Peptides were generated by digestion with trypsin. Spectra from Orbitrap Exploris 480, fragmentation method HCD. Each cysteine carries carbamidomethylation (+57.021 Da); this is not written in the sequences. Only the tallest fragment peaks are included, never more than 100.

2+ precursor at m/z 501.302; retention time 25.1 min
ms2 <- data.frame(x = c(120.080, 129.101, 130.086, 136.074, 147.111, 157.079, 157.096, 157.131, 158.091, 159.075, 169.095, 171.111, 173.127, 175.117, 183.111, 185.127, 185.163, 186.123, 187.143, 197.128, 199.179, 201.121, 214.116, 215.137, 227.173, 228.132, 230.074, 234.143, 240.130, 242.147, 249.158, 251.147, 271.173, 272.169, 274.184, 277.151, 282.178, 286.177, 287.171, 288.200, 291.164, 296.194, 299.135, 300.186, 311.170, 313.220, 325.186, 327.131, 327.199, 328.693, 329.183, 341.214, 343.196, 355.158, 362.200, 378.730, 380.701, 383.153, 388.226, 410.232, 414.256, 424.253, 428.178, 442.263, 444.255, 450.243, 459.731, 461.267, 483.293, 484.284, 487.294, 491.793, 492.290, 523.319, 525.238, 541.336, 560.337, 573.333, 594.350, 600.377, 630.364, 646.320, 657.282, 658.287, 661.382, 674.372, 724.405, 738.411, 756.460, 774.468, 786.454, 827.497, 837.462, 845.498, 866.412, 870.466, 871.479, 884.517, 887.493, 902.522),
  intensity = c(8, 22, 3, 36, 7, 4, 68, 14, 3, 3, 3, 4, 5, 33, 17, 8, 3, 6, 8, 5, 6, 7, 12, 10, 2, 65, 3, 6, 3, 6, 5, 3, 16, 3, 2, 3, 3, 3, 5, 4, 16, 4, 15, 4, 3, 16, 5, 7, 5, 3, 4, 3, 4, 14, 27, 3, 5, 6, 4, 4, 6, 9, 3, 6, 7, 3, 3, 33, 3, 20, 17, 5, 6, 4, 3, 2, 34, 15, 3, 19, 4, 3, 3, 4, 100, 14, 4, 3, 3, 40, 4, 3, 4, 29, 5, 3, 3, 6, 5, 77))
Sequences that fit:
1. VGALTVVAGSK [0.99]
Modified residues: none
Intensity explained: 62%
Backbone bonds with an ion: 10 of 10
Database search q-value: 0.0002
Order taken from the database: none
Peak assignments:
a2: 129.101
y1-NH3: 130.086
y1: 147.111
b2: 157.096
int(AL-CO): 157.131
int(VA): 171.111
int(TV-CO): 173.127
int(TV-H2O): 183.111
int(AL): 185.127
int(LT-CO): 187.143
int(LT-H2O): 197.128
int(TV): 201.121
int(LT): 215.137
b3: 228.132
y2: 234.143
int(GAL): 242.147
y3: 291.164
a4: 313.220
int(VVAG): 327.199
b4: 341.214
int(GALT): 343.196
y4: 362.200
y8-H2O++: 378.730
b5-H2O: 424.253
b5: 442.263
y5: 461.267
p-H2O++: 492.290
b6-H2O: 523.319
y6: 560.337
y7: 661.382
y8-H2O: 756.460
y8: 774.468
y9-H2O: 827.497
y9: 845.498
y10-H2O: 884.517
y10: 902.522